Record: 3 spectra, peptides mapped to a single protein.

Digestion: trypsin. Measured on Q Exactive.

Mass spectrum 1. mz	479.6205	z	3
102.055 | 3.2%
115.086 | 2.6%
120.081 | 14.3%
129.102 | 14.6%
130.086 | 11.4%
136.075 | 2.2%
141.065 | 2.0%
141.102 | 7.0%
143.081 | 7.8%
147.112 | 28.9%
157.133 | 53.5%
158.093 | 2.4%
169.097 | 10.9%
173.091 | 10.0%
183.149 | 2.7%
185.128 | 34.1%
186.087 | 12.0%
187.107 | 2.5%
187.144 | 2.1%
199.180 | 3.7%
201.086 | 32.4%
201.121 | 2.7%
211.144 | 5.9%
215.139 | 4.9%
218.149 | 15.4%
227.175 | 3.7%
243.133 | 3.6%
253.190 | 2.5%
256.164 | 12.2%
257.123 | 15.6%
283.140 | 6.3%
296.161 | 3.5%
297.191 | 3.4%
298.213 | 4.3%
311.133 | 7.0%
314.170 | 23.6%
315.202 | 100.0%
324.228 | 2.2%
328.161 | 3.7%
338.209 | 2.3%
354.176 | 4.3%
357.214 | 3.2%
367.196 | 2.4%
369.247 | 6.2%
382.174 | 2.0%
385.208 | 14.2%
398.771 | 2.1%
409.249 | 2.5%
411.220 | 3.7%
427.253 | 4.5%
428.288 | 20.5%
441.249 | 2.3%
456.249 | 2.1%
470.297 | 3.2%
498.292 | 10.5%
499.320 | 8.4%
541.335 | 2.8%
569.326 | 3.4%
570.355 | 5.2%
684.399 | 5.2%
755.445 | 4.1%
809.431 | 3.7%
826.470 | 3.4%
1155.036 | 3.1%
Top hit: ALAELLAANAALPAK
Reliability: 0.99
Interpreted peaks:
102.055 immonium E
115.086 int(AA-CO)
129.102 y_1-H2O
130.086 y_1-NH3
141.102 int(PA-CO)
143.081 int(AA)
147.112 y_1
157.133 a_2
158.093 int(AN-CO)
169.097 int(PA)
173.091 int(AE-CO)
183.149 int(LP-CO)
185.128 b_2
186.087 int(AN)
199.180 int(LL-CO)
201.086 int(AE)
201.121 y_2-NH3
211.144 int(LP)
215.139 int(EL-CO)
218.149 y_2
227.175 int(LL)
243.133 int(EL)
256.164 b_3
257.123 int(AAN)
296.161 int(LAE-H2O)
297.191 y_3-H2O
298.213 int(LLA)
314.170 int(LAE)
315.202 y_3
328.161 int(AANA)
357.214 a_4
367.196 b_4-H2O
369.247 int(LLAA)
385.208 b_4
427.253 int(LAEL)
428.288 y_4
470.297 a_5
498.292 b_5
499.320 y_5
570.355 y_6
684.399 y_7
755.445 y_8
826.470 y_9

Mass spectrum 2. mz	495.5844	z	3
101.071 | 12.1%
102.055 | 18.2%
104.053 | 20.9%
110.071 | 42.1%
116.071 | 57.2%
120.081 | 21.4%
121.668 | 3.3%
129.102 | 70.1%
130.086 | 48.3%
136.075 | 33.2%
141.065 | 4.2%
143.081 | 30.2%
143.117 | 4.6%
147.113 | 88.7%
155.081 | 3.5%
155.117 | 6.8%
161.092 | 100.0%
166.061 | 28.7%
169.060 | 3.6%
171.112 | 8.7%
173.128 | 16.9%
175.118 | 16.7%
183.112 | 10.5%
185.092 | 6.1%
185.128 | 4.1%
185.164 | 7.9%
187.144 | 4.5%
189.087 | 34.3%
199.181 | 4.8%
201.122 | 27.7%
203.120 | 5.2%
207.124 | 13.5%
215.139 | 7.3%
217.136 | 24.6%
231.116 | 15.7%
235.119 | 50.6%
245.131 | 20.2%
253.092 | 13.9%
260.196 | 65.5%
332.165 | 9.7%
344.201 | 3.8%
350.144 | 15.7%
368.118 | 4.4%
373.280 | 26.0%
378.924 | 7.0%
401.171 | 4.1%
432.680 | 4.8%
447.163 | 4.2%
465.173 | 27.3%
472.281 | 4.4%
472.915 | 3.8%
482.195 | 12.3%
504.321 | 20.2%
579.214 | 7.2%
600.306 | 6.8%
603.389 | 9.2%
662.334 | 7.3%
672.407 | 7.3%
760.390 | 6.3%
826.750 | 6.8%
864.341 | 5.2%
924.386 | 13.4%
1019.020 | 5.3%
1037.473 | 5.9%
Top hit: TSPHDDQTVMIIK
Reliability: 0.99
Interpreted peaks:
101.071 immonium Q
104.053 immonium M
110.071 immonium H
129.102 y_1-H2O
130.086 y_1-NH3
147.113 y_1
161.092 a_2
173.128 int(TV-CO)
183.112 int(TV-H2O)
185.092 int(SP)
187.144 y_3²⁺
189.087 b_2
201.122 int(TV)
203.120 int(VM-CO)
207.124 int(PH-CO)
217.136 int(MI-CO)
231.116 int(VM)
235.119 int(PH)
245.131 int(MI)
253.092 int(HD)
260.196 y_2
332.165 int(TVM)
344.201 int(VMI)
350.144 int(PHD)
368.118 int(HDD)
373.280 y_3
432.680 b_8-H2O²⁺
465.173 int(PHDD)
504.321 y_4
600.306 y_10²⁺
603.389 y_5
864.341 b_8-H2O

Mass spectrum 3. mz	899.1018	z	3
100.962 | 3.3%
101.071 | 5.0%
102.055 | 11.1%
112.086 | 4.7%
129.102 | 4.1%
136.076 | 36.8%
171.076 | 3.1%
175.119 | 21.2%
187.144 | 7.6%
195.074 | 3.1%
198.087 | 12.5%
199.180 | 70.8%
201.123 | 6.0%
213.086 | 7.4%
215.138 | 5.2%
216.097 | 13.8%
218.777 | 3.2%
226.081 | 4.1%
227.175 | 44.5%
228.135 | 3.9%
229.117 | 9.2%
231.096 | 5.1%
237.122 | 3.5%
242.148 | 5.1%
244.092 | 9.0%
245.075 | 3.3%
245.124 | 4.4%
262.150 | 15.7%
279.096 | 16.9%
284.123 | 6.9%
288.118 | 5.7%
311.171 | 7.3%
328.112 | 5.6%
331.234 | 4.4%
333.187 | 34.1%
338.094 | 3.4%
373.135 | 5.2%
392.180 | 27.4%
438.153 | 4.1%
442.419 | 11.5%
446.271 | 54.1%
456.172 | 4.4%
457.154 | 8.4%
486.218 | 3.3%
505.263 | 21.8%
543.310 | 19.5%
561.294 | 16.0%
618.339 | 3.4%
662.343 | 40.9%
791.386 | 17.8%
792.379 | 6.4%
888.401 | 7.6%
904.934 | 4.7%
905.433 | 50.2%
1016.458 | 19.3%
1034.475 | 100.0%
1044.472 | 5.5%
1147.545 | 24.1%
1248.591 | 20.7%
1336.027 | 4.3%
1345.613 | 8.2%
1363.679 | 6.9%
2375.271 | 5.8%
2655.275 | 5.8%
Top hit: LIYDLQDETELNTIENETDIASR
Reliability: 0.99
Interpreted peaks:
101.071 immonium Q
102.055 immonium E
112.086 immonium R-NH3
136.076 immonium Y
175.119 y_1
187.144 int(TI-CO)
198.087 int(NT-H2O)
199.180 a_2
201.123 int(DL-CO)
213.086 int(ET-H2O)
215.138 int(TI)
216.097 int(NT)
227.175 b_2
228.135 int(LN)
229.117 int(DL)
231.096 int(ET)
242.148 int(LQ)
244.092 int(QD)
245.075 int(DE)
245.124 y_2-NH3
262.150 y_2
279.096 int(YD)
333.187 y_3
373.135 int(QDE)
392.180 int(IYD)
446.271 y_4
486.218 int(LQDE)
505.263 b_4
561.294 y_5
618.339 b_5
662.343 y_6
791.386 y_7
888.401 y_8-NH3
905.433 y_8
1016.458 y_9-H2O
1034.475 y_9
1147.545 y_10
1248.591 y_11
1345.613 y_12-NH3

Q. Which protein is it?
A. PPM-type phosphatase domain-containing protein (HMPREF9195_01936, A0AA87TEH6, Treponema medium).

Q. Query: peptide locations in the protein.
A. LIYDLQDETELNTIENETDIASR (297-319), ALAELLAANAALPAK (505-519), TSPHDDQTVMIIK (536-548).

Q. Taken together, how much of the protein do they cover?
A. 51 out of 550 residues (9%).